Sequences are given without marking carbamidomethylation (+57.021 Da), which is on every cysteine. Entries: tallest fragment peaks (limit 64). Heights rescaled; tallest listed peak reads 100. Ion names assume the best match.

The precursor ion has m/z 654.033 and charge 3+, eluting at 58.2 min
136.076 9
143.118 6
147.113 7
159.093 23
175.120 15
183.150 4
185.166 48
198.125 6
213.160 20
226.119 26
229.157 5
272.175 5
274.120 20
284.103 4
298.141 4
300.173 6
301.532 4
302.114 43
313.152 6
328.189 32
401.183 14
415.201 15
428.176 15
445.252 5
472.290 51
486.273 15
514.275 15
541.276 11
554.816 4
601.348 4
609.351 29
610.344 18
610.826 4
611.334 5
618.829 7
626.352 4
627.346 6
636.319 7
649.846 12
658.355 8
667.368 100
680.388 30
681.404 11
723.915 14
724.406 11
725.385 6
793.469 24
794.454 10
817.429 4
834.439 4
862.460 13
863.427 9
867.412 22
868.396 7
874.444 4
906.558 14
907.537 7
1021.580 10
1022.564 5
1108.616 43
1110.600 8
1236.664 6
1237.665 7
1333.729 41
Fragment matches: 175.120 is y1 | 472.290 is y4 | 609.351 is y5 | 680.388 is y6 | 793.469 is y7 | 906.558 is y8 | 1021.580 is y9 | 1108.616 is y10 | 554.816 is y10++ | 1236.664 is y11 | 1333.729 is y12 | 667.368 is y12++ | 723.915 is y13++ | 213.160 is b2 | 328.189 is b3 | 514.275 is b4 | 627.346 is b5 | 724.406 is b6 | 658.355 is y12-H2O++ | 185.166 is a2 | 486.273 is a4 | 198.125 is PQ-CO internal | 226.119 is PQ internal | 272.175 is WL-CO internal | 274.120 is DW-CO internal | 300.173 is WL internal | 302.114 is DW internal | 313.152 is PQS internal | 401.183 is VDW internal | 415.201 is DWL internal | 428.176 is PQSD internal | 159.093 is immonium W | 1237.665 is y11 isotope
Assignment: IVDWLPQSDLLAHPSIR (confident)
Modifications: none
Chemical formula: C90H142N24O25
Monoisotopic mass: 1959.0578 Da
Share of listed intensity explained: 76%
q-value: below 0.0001
Order not fixed by the main ion series: I1-V2, P14-I16

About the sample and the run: The specimen is from Homo sapiens. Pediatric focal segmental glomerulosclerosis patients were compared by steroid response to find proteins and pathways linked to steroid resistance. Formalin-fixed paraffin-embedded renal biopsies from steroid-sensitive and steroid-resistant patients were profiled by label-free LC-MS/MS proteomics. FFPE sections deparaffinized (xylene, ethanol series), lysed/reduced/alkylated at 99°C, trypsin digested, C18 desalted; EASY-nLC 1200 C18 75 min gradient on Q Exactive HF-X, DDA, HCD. Conditions of this sample: material: kidney biopsy, formalin-fixed paraffin-embedded; clinical group: focal segmental glomerulosclerosis (children). Protease used: trypsin. Peptide fragmentation: HCD.